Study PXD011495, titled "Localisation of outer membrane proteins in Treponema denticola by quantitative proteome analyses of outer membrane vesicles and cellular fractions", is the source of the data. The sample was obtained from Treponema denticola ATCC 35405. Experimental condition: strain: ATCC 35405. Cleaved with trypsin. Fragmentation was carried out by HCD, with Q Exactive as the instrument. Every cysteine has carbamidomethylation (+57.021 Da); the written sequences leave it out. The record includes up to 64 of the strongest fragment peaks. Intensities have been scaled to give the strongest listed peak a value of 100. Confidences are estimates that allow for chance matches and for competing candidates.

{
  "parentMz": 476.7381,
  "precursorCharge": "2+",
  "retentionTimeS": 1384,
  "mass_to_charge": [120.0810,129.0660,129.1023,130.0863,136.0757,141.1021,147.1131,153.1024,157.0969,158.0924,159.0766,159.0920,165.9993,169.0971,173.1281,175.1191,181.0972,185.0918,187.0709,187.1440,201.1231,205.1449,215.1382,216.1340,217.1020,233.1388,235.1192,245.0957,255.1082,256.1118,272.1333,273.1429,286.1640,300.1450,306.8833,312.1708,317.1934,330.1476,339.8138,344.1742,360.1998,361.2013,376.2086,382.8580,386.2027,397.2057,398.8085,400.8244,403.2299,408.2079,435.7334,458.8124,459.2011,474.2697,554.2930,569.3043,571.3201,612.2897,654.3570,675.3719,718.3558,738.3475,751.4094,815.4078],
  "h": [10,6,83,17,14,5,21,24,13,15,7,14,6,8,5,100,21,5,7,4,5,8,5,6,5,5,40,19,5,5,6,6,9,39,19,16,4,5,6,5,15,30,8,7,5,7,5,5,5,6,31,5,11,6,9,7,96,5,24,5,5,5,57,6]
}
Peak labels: 175.1191: y1+ +R, 403.2299: y3+ +LD, 474.2697: y4+ +A, 571.3201: y5+ +P, 286.1640: y5++, 718.3558: y6+ +M[+15.9949], 815.4078: y7+ +P, 408.2079: y7++, 235.1192: b2+ +HP, 158.0924: y1-NH3+, 272.1333: y2-H2O+, 386.2027: y3-NH3+, 554.2930: y5-NH3+, 654.3570: y6-CH4SO+, 751.4094: y7-CH4SO+, 376.2086: y7-CH4SO++, 397.2057: int(PALD)
Match: HPM[+15.9949]PALDR
How sure: 99%
Mods: oxidation on M3; Chemical formula: C40H65N13O12S; Calculated monoisotopic mass: 951.4596 Da; Precursor mass error: +2.1 ppm; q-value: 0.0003; Protein match: Hexokinase family protein (TDE_2469, Q73JR5); Residues: 94-101; Protein's organism: Treponema denticola; Precursor neutral mass: 951.462 Da